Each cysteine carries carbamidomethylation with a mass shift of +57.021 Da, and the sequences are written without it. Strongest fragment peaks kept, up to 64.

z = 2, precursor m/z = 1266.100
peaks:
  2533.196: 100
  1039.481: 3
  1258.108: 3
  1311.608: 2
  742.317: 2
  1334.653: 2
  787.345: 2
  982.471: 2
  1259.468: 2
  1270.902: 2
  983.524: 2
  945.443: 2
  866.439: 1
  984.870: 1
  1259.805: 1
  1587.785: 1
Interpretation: MAGIYHNSAYIIDTDGTEAGLYR
P(correct): 60%
Close rivals: none close
Labelled peaks: y8 = 866.439 | b7 = 787.345 | b9 = 945.443 | b12 = 1334.653

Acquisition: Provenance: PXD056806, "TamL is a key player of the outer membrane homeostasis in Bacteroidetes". Sample source (organism): Flavobacterium johnsoniae. Sample details: medium: CYE medium. Digestion was done with trypsin. MS instrument: timsTOF Pro.